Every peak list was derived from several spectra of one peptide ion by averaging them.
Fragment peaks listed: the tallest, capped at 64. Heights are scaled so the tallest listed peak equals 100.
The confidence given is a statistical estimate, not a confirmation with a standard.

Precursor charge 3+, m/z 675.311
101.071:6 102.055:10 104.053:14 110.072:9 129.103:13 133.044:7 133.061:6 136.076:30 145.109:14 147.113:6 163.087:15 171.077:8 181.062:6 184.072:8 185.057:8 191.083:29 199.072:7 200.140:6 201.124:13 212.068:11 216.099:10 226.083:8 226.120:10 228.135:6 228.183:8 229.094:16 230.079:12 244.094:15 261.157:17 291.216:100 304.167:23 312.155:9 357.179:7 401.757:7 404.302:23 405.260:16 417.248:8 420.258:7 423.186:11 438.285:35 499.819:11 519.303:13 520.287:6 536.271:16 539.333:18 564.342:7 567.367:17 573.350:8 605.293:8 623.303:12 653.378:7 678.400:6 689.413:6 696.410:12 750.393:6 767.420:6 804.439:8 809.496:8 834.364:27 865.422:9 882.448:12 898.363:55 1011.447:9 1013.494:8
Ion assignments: 291.216 [y1 +K[iTRAQ4plex]], 438.285 [y2 +F], 539.333 [y3 +T], 653.378 [y4 +N], 767.420 [y5 +N], 882.448 [y6 +D], 1013.494 [y7 +M], 423.186 [b2 +[iTRAQ4plex]-M[Oxidation]M], 536.271 [b3 +L], 623.303 [b4 +S], 898.363 [b6 +C[Carbamidomethyl]D], 1011.447 [b7 +I], 750.393 [y5-NH3], 865.422 [y6-NH3], 605.293 [b4-H2O], 834.364 [b6-CH4SO], 104.053 [imm(M)], 133.044 [imm(C(cam))], 145.109 [whole tag]
Best hit: [iTRAQ4plex]-M[Oxidation]MLSC[Carbamidomethyl]DIMDNNTFK[iTRAQ4plex] 0.50; alternatively [iTRAQ4plex]-MM[Oxidation]LSC[Carbamidomethyl]DIMDNNTFK[iTRAQ4plex] 0.45

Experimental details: Sample: Plasmodium falciparum. Fragmentation was carried out by HCD.